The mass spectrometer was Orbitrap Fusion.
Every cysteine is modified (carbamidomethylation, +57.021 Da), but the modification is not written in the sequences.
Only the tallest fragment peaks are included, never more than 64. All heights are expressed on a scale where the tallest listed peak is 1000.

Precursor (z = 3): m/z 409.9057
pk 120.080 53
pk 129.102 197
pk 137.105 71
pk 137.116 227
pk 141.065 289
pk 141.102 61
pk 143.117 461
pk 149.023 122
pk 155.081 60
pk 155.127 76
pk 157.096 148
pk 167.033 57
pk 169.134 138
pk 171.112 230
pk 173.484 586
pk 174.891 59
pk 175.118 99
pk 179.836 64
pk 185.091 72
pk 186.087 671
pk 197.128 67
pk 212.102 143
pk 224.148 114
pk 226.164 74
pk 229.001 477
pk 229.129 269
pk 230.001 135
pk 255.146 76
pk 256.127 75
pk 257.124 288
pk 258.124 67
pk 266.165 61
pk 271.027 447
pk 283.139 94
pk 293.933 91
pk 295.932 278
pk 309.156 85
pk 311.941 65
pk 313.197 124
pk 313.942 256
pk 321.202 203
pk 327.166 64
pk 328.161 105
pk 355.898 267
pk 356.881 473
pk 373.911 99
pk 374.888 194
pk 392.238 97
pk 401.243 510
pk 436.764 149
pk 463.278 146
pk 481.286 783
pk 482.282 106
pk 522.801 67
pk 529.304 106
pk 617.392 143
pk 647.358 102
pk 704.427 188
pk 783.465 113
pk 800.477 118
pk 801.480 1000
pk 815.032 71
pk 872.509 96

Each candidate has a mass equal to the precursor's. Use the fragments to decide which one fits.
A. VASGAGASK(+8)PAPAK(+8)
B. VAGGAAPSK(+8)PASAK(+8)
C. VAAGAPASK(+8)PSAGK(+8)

VAGGAAPSK(+8)PASAK(+8), candidate B.

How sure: 0.99
Matched peaks:
137.12,y1-H2O
143.12,a2
155.13,y1
171.11,b2
186.09,AGG internal
226.16,y2
256.13,APS internal
257.12,AGGA internal
258.12,AGGA internal iso1
313.20,y3
321.20,PSK(+8) internal
327.17,AAPS internal
392.24,y8-H2O++
401.24,y8++
436.76,y9++
463.28,y5-H2O
481.29,y5
482.28,y5 iso1
529.30,y12++
617.39,y6
704.43,y7
783.47,y8-H2O
801.48,y8
872.51,y9